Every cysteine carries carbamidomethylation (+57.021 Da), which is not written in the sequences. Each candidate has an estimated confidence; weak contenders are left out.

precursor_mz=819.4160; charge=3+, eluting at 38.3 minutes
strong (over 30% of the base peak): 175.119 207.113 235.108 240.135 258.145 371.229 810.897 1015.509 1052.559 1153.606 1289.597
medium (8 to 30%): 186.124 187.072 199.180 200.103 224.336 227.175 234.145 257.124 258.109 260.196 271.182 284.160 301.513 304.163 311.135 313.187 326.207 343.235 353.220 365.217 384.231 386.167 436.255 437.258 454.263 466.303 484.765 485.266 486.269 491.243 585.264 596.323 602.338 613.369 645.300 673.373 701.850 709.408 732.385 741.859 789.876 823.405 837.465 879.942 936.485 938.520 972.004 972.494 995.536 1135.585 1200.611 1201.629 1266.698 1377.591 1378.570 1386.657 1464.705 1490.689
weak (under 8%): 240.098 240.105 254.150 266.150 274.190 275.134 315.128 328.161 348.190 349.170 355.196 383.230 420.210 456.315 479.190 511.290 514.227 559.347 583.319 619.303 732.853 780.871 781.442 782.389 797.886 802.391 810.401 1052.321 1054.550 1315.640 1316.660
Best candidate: ADAQQAIISTAADGKPADIQAADSK
Est. probability: 99%
Other candidates: n/a
Molecular formula: C102H170N30O40; Calculated monoisotopic mass: 2455.2191 Da; Matched intensity: 19%; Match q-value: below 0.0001
Annotated peaks:
187.072,b2
234.145,y2
240.098,b3-H2O
258.109,b3
349.170,y3
386.167,b4
420.210,y4
491.243,y5
514.227,b5
585.264,b6
619.303,y6
732.385,y7
823.405,y17^2+
879.942,y18^2+
936.485,y19^2+
972.004,y20^2+
1015.509,y10
1054.550,b22^2+
1135.585,y23^2+
1200.611,y12
1315.640,y13

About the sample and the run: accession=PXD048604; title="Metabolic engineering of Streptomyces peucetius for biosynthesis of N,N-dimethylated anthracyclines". The sample was sourced from Streptomyces peucetius subsp. caesius. The digest was prepared with trypsin. Instrument: Q Exactive HF, HCD.